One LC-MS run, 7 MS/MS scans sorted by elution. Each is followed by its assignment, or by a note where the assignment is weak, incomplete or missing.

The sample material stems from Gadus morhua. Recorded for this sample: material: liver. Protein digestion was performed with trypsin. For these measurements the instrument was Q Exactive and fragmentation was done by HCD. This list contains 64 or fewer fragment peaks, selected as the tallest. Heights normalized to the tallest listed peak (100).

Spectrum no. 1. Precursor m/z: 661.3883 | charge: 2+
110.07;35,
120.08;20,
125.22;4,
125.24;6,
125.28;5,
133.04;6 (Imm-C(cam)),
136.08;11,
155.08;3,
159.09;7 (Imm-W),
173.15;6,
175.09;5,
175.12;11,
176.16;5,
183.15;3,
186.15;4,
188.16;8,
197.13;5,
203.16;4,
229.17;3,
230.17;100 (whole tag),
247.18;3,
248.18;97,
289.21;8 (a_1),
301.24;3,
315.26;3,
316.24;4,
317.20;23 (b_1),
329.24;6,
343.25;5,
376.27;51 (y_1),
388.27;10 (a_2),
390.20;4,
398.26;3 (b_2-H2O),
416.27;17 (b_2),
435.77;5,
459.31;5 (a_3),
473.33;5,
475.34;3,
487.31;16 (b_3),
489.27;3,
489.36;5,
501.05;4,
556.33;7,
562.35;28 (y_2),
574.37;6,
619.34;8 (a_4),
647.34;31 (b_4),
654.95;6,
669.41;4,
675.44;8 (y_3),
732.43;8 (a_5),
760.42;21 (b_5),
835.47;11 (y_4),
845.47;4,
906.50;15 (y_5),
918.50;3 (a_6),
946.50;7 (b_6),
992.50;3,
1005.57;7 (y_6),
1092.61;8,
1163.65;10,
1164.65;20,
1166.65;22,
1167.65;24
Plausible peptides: {"[TMT6plex]-SVAC[Carbamidomethyl]IWK[TMT6plex]": "high"}
PTMs: a TMT 6/10/11-plex tag on the N-terminus, carbamidomethylation on C4 and a TMT 6/10/11-plex tag on K7
Monoisotopic mass: 1320.7630 Da
Backbone bonds with an ion: 6 of 6
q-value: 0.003
Observed mass: 1320.762 Da
Order taken from the database: none

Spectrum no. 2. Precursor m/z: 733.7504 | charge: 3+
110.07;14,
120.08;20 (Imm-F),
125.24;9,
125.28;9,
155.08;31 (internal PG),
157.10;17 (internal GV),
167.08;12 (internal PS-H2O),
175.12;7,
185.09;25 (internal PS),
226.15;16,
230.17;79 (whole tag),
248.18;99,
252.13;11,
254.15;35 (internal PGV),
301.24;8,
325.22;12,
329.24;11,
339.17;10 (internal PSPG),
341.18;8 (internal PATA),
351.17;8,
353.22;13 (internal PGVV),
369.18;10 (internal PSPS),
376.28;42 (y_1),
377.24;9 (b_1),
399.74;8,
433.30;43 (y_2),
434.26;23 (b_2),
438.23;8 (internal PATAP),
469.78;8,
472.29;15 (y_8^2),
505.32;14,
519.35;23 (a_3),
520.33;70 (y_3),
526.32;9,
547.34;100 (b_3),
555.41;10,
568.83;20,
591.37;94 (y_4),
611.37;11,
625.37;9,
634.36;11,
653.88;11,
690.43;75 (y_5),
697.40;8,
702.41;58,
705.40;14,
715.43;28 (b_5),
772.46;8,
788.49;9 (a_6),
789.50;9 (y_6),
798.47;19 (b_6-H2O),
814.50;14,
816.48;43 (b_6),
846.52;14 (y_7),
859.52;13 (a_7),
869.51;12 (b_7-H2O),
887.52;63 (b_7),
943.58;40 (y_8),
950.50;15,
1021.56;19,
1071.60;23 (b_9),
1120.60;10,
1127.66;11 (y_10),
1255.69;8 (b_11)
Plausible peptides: {"[TMT6plex]-FGLPATAPSPSPGVVASGK[TMT6plex] picked at isotope +1": "fairly high"}
PTMs: a TMT 6/10/11-plex tag on the N-terminus and a TMT 6/10/11-plex tag on K19
Monoisotopic mass: 2197.2512 Da
Backbone bonds with an ion: 15 of 18
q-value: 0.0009
Observed mass: 2198.229 Da (M+1 peak)
Order taken from the database: P4-A5, P8-S9, P10-S11

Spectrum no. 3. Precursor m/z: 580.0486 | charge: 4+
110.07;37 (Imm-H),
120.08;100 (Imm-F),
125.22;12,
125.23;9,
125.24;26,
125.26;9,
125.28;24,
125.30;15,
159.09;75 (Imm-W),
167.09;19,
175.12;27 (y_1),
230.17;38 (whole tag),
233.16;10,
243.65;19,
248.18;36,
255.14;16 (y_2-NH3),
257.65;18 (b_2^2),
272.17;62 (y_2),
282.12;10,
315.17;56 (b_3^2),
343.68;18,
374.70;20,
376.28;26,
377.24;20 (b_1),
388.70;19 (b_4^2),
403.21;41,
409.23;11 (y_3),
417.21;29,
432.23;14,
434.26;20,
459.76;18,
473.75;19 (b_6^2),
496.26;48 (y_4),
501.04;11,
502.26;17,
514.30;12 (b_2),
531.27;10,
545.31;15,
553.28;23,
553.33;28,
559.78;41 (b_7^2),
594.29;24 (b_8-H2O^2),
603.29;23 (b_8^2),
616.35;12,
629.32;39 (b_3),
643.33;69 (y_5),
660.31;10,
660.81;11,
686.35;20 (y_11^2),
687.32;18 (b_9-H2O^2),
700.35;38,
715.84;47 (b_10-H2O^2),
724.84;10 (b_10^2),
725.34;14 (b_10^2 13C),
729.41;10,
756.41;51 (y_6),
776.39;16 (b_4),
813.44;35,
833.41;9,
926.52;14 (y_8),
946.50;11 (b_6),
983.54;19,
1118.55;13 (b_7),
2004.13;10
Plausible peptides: {"[TMT6plex]-FHDFLGD[Carbamidomethyl]SWGILFSHPR": "very low", "[TMT6plex]-FHD[Carbamidomethyl]FLGDSWGILFSHPR": "very low"}
The site of the modification is ambiguous.
Observed mass: 2316.165 Da

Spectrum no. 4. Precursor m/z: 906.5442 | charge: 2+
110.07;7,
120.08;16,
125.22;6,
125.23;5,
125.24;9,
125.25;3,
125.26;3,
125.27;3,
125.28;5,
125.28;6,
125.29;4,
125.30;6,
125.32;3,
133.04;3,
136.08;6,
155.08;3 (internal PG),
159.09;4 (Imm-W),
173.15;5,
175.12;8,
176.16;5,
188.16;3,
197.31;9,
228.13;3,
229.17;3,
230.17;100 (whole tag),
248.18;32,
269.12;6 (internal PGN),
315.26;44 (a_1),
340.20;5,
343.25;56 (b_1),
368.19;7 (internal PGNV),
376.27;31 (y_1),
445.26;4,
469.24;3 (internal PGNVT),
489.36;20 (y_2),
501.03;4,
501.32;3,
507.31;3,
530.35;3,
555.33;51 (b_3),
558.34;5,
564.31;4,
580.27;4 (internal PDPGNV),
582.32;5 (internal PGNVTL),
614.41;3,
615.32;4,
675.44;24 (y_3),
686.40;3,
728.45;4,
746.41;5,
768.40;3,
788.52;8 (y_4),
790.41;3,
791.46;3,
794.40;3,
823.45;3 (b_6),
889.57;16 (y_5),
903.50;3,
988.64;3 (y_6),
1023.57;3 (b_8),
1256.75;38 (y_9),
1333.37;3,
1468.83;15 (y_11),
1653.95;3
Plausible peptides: {"[TMT6plex]-IPDPGNVTLWLK[TMT6plex] picked at isotope +1": "high"}
PTMs: a TMT 6/10/11-plex tag on the N-terminus and a TMT 6/10/11-plex tag on K12
Monoisotopic mass: 1810.0759 Da
Backbone bonds with an ion: 8 of 11
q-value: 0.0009
Observed mass: 1811.074 Da (M+1 peak)
Order taken from the database: P2-D3, P4-N6

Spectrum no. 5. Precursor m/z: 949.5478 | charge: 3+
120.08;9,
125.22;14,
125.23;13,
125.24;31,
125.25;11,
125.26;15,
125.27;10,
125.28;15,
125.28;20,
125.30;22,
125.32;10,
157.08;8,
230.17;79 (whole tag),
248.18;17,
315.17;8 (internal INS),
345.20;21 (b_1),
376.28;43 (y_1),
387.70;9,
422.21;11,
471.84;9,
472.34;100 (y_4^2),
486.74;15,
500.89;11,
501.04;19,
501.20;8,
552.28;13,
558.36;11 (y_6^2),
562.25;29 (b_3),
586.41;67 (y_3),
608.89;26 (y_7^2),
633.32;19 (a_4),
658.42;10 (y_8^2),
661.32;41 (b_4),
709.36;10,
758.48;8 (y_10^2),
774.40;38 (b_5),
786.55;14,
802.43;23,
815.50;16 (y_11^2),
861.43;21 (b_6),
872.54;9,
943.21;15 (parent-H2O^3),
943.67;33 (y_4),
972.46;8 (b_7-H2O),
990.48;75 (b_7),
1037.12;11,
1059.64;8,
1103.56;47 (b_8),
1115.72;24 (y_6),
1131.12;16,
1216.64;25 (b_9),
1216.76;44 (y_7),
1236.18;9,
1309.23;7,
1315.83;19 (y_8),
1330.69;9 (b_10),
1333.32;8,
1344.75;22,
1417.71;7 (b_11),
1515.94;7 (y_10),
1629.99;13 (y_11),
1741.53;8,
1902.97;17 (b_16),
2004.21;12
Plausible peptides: {"[TMT6plex]-DGC[Carbamidomethyl]VLSELINSLVTGDK[TMT6plex]PIK[TMT6plex] picked at isotope +1": "high"}
PTMs: a TMT 6/10/11-plex tag on the N-terminus, carbamidomethylation on C3, a TMT 6/10/11-plex tag on K17 and a TMT 6/10/11-plex tag on K20
Monoisotopic mass: 2844.6239 Da
Backbone bonds with an ion: 16 of 19
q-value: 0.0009
Observed mass: 2845.622 Da (M+1 peak)
Order taken from the database: G2-C3, G15-D16, P18-I19

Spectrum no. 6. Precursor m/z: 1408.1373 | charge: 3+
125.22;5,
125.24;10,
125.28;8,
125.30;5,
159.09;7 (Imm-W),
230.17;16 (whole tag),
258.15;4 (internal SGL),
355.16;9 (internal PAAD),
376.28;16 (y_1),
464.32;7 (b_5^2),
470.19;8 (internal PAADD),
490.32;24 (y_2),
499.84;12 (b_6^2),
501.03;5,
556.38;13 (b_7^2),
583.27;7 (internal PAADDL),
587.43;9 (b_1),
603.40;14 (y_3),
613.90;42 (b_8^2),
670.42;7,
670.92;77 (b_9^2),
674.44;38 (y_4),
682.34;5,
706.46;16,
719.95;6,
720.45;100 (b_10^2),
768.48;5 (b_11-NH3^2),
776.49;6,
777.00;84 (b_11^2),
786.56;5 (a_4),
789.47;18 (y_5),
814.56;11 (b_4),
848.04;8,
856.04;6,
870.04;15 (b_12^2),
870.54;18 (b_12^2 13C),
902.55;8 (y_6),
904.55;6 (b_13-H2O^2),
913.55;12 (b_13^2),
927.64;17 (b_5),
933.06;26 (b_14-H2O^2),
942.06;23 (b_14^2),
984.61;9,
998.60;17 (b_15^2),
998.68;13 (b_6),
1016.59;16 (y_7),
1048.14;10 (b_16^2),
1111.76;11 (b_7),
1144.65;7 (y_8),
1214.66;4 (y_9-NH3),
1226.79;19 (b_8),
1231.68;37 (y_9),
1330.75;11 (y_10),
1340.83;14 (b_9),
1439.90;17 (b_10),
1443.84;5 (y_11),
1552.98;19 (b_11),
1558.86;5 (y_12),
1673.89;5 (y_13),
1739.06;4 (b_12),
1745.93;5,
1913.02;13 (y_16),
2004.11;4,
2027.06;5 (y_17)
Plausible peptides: {"[TMT6plex]-K[TMT6plex]GGIIAIDNVLWSGLVVNPAADDLVSQNLDALNK[TMT6plex] picked at isotope +2": "high"}
PTMs: a TMT 6/10/11-plex tag on the N-terminus, a TMT 6/10/11-plex tag on K1 and a TMT 6/10/11-plex tag on K34
Monoisotopic mass: 4219.3825 Da
Backbone bonds with an ion: 29 of 33
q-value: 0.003
Observed mass: 4221.390 Da (M+2 peak)
Order taken from the database: G2-I4, P19-A21

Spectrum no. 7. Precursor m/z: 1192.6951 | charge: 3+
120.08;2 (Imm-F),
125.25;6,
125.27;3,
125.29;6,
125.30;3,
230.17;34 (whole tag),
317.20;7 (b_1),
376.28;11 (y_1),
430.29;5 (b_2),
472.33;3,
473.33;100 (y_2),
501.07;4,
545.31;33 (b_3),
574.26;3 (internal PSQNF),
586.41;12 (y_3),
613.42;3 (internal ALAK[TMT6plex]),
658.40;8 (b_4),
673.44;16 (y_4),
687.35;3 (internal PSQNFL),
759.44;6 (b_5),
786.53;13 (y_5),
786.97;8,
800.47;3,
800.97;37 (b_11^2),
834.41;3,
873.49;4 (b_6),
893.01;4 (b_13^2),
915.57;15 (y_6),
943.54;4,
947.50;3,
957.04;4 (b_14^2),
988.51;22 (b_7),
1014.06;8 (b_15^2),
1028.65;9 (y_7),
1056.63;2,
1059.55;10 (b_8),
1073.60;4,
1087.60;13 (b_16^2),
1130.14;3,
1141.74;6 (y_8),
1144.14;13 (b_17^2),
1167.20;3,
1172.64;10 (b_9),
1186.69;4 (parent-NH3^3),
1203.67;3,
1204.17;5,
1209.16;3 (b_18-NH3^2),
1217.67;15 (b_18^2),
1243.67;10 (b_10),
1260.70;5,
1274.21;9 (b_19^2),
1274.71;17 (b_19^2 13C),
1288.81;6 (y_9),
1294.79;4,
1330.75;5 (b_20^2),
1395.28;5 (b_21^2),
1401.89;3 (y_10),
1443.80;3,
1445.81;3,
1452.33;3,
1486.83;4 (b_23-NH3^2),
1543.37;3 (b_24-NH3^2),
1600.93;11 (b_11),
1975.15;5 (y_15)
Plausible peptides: {"[TMT6plex]-SLDLTNDALAK[TMT6plex]PSQNFLFLIELSLPK[TMT6plex] picked at isotope +1": "high"}
PTMs: a TMT 6/10/11-plex tag on the N-terminus, a TMT 6/10/11-plex tag on K11 and a TMT 6/10/11-plex tag on K26
Monoisotopic mass: 3574.0631 Da
Backbone bonds with an ion: 24 of 25
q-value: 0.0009
Observed mass: 3575.063 Da (M+1 peak)
Order taken from the database: P12-S13